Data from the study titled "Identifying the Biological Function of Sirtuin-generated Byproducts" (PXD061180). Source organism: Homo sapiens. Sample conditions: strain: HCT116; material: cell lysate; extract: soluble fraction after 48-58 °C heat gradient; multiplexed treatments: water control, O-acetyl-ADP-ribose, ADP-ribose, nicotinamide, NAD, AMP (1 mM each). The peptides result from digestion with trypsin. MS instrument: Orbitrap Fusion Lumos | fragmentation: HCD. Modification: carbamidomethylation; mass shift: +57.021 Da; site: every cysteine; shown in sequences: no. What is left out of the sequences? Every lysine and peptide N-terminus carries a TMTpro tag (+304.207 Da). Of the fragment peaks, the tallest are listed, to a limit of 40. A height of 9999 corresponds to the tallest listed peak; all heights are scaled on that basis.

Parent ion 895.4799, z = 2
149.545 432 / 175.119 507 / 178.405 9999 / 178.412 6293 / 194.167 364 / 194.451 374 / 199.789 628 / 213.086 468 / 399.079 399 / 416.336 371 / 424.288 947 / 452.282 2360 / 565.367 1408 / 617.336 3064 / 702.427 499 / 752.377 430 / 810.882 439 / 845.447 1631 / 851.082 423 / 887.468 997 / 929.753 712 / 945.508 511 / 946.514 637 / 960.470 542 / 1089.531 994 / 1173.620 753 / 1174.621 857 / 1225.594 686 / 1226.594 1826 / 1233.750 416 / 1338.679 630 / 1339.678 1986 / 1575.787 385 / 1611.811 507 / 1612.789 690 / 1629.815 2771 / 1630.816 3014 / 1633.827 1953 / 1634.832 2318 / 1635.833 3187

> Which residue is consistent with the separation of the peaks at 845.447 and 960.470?
The separation is 115.023, consistent with aspartate (D) at residue mass 115.027.

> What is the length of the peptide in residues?
Length: 13 residues.

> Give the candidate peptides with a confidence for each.
FLHQDIDSGQGIR (99%)

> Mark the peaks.
y1 175.12 | y6 617.34 | y8 845.45 | y9 960.47 | y11 1225.59 | y12 1338.68 | b1 452.28 | b2 565.37 | b3 702.43 | b5 945.51 | b7 1173.62 | a1 424.29 | b7 isotope 1174.62